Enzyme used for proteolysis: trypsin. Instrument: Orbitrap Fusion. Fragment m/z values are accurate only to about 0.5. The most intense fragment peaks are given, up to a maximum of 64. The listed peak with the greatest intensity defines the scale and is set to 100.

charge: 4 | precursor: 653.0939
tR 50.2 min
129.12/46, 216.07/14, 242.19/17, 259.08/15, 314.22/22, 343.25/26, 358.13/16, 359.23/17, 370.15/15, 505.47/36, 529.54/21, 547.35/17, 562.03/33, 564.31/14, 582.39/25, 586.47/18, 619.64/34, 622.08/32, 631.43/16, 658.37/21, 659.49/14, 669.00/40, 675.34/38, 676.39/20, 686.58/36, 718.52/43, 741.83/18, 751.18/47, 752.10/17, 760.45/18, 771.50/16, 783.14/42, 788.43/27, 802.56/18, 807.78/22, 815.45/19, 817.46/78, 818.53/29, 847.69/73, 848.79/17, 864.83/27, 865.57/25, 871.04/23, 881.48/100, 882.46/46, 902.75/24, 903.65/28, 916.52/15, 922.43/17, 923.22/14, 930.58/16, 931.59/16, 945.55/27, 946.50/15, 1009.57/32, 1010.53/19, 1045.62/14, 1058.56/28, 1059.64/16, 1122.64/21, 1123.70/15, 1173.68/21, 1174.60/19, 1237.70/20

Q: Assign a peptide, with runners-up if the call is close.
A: SKTTEQLQEEVVDLKGELFM(+15.99)LR, probability 0.99

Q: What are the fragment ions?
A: b2+ at 216.07; y8++ at 505.47; b5+ at 547.35; y9++ at 562.03; y4-H2O+ at 564.31; y4+ at 582.39; y10++ at 619.64; b6-NH3+ at 658.37; y11++ at 669.00; b6+ at 675.34; b6+ isotope at 676.39; b12++ at 686.58; y12++ at 718.52; a7+ at 760.45; b7-NH3+ at 771.50; y13++ at 783.14; b7+ at 788.43; y14++ at 847.69; b15++ at 864.83; y7+ at 881.48; y7+ isotope at 882.46; b8+ at 916.52; y8+ at 1009.57; y8+ isotope at 1010.53; b9+ at 1045.62; y9+ at 1122.64; y9+ isotope at 1123.70; y10+ at 1237.70